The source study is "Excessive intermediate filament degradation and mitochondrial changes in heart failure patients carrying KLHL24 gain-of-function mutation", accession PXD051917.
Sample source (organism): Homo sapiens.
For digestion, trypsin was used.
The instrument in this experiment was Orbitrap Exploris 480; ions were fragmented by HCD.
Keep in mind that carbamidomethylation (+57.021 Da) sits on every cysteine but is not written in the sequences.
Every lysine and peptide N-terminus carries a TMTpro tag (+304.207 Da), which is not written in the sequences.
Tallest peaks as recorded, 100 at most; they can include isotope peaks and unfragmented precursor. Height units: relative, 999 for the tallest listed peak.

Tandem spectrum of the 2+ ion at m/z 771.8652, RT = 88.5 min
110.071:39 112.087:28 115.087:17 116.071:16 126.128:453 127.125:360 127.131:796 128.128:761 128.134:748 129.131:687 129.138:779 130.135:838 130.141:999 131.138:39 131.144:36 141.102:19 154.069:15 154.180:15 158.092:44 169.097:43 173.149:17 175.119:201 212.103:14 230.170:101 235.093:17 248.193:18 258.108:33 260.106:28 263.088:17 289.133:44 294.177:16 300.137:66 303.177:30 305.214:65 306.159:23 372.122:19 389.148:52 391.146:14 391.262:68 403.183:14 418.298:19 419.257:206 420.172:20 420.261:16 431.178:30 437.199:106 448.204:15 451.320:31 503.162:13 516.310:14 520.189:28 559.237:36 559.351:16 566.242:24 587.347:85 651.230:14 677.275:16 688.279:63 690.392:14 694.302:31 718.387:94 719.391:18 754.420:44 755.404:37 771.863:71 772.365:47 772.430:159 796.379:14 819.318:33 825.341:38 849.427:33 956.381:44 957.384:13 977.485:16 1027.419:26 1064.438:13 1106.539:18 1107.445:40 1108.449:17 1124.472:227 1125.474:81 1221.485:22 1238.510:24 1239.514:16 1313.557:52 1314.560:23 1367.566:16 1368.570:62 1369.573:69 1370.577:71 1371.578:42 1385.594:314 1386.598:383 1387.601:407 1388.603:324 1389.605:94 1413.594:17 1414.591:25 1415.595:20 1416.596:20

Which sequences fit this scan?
{"NPAMMQEMMR": "99%"}

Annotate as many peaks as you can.
imm(R-NH3) 112.087; reporter ion 126.128; reporter ion 127.125; reporter ion 127.131; reporter ion 128.128; reporter ion 128.134; reporter ion 129.131; reporter ion 129.138; reporter ion 130.135; reporter ion 130.141; reporter ion 131.138; reporter ion 131.144; y1-NH3 158.092; y1 175.119; y2-NH3 289.133; internal PAM 300.137; cleaved tag 305.214; y2 306.159; internal MQE 389.148; internal MMQ 391.146; a1 391.262; b1 419.257; y3-NH3 420.172; b1 isotope 420.261; internal PAMM 431.178; y3 437.199; b2 516.310; internal MMQE 520.189; internal PAMMQ 559.237; a3 559.351; y4 566.242; b3 587.347; y5-NH3 677.275; internal PAMMQE 688.279; a4 690.392; y5 694.302; b4 718.387; b4 isotope 719.391; prec 2+ 771.863; prec 2+ isotope 772.365; y6 825.341; b5 849.427; y7 956.381; y7 isotope 957.384; b6 977.485; y8 1027.419; b7 1106.539; y9-NH3 1107.445; y9-NH3 isotope 1108.449; y9 1124.472; y9 isotope 1125.474

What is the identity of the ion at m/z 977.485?
That peak, m/z 977.485, is b6: the first 6 residues (NPAMMQ), charge 1+.

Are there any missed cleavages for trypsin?
None were missed.